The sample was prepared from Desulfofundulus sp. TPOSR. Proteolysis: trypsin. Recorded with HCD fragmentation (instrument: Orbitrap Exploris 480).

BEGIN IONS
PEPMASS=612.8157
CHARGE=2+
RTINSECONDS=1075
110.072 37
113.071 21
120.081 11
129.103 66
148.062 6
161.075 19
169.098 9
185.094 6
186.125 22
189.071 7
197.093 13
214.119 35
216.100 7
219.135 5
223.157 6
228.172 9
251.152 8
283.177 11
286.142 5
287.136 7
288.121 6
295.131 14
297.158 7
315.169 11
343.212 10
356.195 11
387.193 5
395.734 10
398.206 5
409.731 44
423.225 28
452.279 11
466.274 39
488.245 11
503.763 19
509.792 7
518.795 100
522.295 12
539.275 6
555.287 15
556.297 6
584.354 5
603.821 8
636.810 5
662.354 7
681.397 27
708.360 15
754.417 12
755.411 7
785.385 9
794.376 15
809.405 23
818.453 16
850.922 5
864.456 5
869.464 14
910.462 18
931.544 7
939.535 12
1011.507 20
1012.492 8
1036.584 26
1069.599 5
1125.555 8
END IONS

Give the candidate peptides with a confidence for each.
VNTTTGEVKFE
Est. probability: 90%
Not ruled out: n/a

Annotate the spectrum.
imm(F) at 120.081, y1+ at 148.062, a2+ at 186.125, b2-NH3+ at 197.093, b2+ at 214.119, GEV internal at 286.142, TGE internal at 288.121, y2+ at 295.131, b3-H2O+ at 297.158, b3+ at 315.169, TGEV internal at 387.193, b4-H2O+ at 398.206, y3+ at 423.225, y4+ at 522.295, y6+ at 708.360, y7+ at 809.405, y8+ at 910.462, y9+ at 1011.507, y10+ at 1125.555

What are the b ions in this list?
b2 and b3.

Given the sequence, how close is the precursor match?
The deviation from the calculated m/z of 612.8090 is +11.0 ppm.

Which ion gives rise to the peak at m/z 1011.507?
What appears at m/z 1011.507 is y9+, namely the last 9 residues (TTTGEVKFE), charge 1+.

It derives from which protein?
Aldehyde:ferredoxin oxidoreductase (SAMN02745219_01163, A0A1M6EA57, Desulfofundulus thermosubterraneus), residues 8 to 18.